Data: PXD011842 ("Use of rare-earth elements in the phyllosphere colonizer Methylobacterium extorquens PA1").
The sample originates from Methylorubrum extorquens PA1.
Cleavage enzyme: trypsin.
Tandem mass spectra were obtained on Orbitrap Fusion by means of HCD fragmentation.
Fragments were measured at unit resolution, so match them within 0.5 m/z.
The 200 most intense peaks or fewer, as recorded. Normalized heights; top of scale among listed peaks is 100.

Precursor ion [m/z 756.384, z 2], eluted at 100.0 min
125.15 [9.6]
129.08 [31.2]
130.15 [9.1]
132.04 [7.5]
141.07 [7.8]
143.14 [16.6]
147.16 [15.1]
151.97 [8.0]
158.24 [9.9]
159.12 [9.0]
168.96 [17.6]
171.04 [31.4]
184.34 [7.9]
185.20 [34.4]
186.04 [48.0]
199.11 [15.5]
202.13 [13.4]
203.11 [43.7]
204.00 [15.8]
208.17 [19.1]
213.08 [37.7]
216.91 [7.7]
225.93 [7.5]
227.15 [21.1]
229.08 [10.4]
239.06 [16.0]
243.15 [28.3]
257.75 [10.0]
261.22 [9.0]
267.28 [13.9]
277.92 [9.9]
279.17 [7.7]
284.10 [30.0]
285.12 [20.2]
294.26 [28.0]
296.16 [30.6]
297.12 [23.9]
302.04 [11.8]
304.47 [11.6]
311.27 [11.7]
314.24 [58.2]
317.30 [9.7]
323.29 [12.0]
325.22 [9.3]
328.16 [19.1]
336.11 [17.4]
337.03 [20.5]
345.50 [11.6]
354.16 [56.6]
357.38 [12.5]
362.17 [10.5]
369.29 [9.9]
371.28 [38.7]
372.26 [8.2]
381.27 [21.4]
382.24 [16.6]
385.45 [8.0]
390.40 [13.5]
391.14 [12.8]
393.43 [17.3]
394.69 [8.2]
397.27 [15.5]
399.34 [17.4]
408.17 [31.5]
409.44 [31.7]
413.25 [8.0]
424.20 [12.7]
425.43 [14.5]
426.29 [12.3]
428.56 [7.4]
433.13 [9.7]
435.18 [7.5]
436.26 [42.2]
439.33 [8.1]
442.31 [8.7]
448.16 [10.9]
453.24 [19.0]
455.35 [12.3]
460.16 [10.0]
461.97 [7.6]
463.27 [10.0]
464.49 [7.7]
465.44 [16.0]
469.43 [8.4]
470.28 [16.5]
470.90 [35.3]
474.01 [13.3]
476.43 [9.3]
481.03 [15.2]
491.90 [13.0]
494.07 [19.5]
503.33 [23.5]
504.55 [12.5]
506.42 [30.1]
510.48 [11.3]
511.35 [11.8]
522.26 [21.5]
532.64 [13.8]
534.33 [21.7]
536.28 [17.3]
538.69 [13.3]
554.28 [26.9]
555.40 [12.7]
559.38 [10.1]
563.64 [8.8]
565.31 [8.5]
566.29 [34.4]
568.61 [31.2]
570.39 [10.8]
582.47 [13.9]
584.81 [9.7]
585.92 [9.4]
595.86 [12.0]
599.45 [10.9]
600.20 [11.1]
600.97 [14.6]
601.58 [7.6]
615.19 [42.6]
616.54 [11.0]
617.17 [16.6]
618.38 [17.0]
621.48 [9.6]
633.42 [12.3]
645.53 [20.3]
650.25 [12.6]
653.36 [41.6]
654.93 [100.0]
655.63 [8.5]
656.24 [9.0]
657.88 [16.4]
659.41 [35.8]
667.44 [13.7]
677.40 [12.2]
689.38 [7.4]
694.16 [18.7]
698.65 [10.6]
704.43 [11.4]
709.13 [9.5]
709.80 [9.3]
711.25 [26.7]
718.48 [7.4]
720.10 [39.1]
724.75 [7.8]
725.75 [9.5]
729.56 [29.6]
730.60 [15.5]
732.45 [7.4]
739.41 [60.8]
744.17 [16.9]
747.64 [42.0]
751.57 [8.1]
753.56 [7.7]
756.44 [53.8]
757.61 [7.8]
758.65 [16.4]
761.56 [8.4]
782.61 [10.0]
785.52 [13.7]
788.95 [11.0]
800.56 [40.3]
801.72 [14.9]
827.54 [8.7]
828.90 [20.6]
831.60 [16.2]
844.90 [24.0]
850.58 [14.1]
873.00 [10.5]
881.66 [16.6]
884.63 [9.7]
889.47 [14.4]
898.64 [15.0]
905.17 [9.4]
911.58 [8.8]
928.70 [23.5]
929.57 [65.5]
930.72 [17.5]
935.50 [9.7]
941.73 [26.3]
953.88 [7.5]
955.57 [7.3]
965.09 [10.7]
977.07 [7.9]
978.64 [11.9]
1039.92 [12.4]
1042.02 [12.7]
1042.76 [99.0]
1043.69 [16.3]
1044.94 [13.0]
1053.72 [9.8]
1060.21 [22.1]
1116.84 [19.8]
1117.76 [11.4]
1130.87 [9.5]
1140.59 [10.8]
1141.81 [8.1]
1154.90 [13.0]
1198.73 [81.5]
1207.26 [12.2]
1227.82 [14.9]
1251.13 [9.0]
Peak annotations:
m/z 147.16: y1 +K
m/z 294.26: y2 +F
m/z 554.28: y4 +EM
m/z 653.36: y5 +V
m/z 800.56: y6 +F
m/z 929.57: y7 +E
m/z 1042.76: y8 +L
m/z 1198.73: y10 +GV
m/z 314.24: b3 +ANQ
m/z 371.28: b4 +G
m/z 470.28: b5 +V
m/z 296.16: b3-H2O
m/z 354.16: b4-NH3
m/z 158.24: a2
m/z 442.31: a5
m/z 747.64: parent-H2O++
m/z 372.26: b4 isotope
m/z 555.40: y4 isotope
m/z 801.72: y6 isotope
m/z 930.72: y7 isotope
m/z 1043.69: y8 isotope
Best match: ANQGVLEFVEMFK
How sure: 99%
Modifications: none
Molecular formula: C69H106N16O20S
Share of listed intensity explained: 20%
Backbone bonds with an ion: 9 of 12
Protein match: PrkA family serine protein kinase (BK022_07615, A0A1S1P685)
Residues: 260-272
Species: Methylorubrum extorquens
Precursor neutral mass: 1510.753 Da
Residues whose order the peaks leave open: A1-Q3, E10-M11